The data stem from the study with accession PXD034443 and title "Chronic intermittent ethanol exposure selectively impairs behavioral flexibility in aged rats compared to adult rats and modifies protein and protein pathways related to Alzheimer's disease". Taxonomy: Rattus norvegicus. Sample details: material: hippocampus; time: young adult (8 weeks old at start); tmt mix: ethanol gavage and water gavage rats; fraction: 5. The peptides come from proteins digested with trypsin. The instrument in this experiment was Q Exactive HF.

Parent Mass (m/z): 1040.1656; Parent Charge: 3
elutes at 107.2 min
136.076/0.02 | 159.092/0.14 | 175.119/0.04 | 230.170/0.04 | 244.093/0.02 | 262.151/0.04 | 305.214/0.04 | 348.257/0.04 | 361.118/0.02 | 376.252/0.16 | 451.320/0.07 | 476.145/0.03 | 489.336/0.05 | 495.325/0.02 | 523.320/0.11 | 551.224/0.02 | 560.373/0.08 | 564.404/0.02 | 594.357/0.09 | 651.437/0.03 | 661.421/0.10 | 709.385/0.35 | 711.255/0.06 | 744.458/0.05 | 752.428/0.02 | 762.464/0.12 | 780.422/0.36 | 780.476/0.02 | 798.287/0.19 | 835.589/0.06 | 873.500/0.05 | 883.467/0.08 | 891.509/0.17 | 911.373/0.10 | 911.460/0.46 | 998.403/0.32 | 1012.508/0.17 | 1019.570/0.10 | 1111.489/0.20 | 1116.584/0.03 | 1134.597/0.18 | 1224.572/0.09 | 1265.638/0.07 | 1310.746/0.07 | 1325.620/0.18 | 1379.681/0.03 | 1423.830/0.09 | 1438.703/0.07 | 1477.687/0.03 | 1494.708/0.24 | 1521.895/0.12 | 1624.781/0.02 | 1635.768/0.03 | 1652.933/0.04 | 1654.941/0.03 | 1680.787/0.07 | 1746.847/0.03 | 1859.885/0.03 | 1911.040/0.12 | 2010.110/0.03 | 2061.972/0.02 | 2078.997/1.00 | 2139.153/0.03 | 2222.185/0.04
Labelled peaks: 175.12 is y1 +R, 262.15 is y2 +S, 551.22 is y4 +C(cam)E, 711.26 is y5 +C(cam), 798.29 is y6 +S, 911.37 is y7 +L, 998.40 is y8 +S, 1111.49 is y9 +L, 1224.57 is y10 +L, 1325.62 is y11 +T, 1438.70 is y12 +L, 1624.78 is y13 +W, 489.34 is b2 +(tmtpro)-LA, 560.37 is b3 +A, 661.42 is b4 +T, 762.46 is b5 +T, 891.51 is b6 +E, 1019.57 is b7 +Q, 1134.60 is b8 +D, 1265.64 is b9 +M, 1379.68 is b10 +N, 1494.71 is b11 +D, 1680.79 is b12 +W, 744.46 is b5-H2O, 873.50 is b6-H2O, 1116.58 is b8-H2O, 1477.69 is b11-NH3, 244.09 is internal-QD, 361.12 is internal-DMN, 476.15 is internal-DMND, 159.09 is immonium W, 305.21 is whole tag
Putative peptide: (tmtpro)-LAATTEQDMNDWLTLLSLSC(cam)C(cam)ESR 98%
Modifications: a TMTpro tag on the N-terminus, carbamidomethylation on C20 and carbamidomethylation on C21
Backbone bonds with an ion: 21 of 23
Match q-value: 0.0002
Measured neutral mass: 3117.475 Da
Residues the ladder does not order: L1-A2, C21-E22